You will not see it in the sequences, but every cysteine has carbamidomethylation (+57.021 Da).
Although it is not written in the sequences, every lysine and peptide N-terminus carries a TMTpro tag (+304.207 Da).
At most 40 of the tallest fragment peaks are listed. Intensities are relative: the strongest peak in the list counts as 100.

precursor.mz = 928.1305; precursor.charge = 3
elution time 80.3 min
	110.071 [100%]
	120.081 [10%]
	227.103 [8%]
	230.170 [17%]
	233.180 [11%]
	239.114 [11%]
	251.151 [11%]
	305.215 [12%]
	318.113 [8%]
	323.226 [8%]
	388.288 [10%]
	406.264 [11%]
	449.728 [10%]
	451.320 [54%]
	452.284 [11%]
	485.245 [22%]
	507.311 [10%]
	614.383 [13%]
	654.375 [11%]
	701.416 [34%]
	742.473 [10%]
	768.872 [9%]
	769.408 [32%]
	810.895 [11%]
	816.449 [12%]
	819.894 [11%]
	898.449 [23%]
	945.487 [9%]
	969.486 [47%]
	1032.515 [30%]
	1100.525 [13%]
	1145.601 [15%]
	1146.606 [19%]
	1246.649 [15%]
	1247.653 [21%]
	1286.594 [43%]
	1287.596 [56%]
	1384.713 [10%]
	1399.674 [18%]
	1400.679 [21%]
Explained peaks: H immonium (110.071), F immonium (120.081), internal HT (239.114), internal LH (251.151), intact tag (305.215), internal MAD (318.113), b1 (406.264), y1 (451.320), b2 (507.311), y2 (614.383), b3 (654.375), y3 (701.416), b11++ (768.872), b4 (769.408), y4 (816.449), b5 (898.449), y5 (945.487), b6 (969.486), y6 (1032.515), b7 (1100.525), y7 (1145.601), y7 iso1 (1146.606), y8 (1246.649), y8 iso1 (1247.653), b9 (1286.594), b9 iso1 (1287.596), b10 (1399.674), b10 iso1 (1400.679)
ID: TTFDEAMADLHTLSEDSYK
Est. probability: 0.99
Elemental formula: C109[13C]14H190N24[15N]4O42S
Calculated monoisotopic mass: 2781.3664 Da
Error: +1.2 ppm
Intensity explained: 83%
Source protein: 14-3-3 protein sigma (SFN, P31947)
Neutral mass: 2781.370 Da
Order not shown by the fragments: A8-D9

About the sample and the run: The sample was taken from Homo sapiens. Experimental condition: strain: HEC-50B; material: cells; time: 12 days culture; extract: phosphopeptides (Fe-NTA enrichment); mixed conditions: wild type and MAPK14 knockout, 2D monolayer and 3D spheroid; fraction: 3. The protease used was trypsin. Mass spectrometer Orbitrap Exploris 480, fragmentation HCD.